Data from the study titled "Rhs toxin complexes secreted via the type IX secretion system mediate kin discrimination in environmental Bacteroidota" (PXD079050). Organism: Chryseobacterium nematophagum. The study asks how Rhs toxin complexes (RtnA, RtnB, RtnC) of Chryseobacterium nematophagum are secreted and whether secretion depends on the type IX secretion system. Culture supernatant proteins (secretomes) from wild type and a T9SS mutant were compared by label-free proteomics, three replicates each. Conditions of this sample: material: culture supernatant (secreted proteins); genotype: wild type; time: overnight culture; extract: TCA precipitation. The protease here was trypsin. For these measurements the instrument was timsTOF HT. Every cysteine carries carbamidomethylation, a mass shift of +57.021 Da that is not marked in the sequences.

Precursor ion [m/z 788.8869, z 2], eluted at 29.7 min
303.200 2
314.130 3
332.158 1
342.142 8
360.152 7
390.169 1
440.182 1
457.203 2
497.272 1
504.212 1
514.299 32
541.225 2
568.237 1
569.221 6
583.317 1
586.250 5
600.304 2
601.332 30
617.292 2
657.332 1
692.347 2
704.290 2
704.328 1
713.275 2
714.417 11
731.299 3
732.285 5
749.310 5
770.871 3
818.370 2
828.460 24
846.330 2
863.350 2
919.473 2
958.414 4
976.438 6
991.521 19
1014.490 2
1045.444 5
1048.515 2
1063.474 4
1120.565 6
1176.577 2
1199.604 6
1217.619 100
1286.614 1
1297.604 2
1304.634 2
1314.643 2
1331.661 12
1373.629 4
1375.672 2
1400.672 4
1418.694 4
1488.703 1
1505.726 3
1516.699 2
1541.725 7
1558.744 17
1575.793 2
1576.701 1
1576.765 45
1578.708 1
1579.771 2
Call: ASSNPEYNLSPNVGK, very strong, 99%
PTMs: none
Elemental formula: C67H105N19O25
Precursor error: +4.0 ppm
Backbone bonds with an ion: 12 of 14
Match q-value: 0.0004
Specificity: one end was not made by the enzyme
Assigned peaks: y11 at 1217.62; precursor at 1576.77; y5 at 514.30; y6 at 601.33; y8 at 828.46; y9 at 991.52; y12 at 1331.66; y7 at 714.42; b4-H2O at 342.14; b4 at 360.15; b9 at 976.44; b6-NH3 at 569.22; y10 at 1120.57; y11-H2O at 1199.60; b6 at 586.25; b7 at 749.31; b7-NH3 at 732.29; y13 at 1418.69; b10 at 1063.47; y13-H2O at 1400.67; b13 at 1373.63; b7-H2O at 731.30; y14 at 1505.73; y12-NH3 at 1314.64; y11-H2O++ at 600.30; b8-NH3 at 846.33; b5 at 457.20; int PEYNL at 617.29; b8 at 863.35; y3 at 303.20; int NPEY at 504.21; y6-H2O at 583.32; b6-H2O at 568.24; y14-NH3 at 1488.70; y12-H2O++ at 657.33; int PEY at 390.17; int PEYNLS at 704.33; b5-NH3 at 440.18; y5-NH3 at 497.27; a4 at 332.16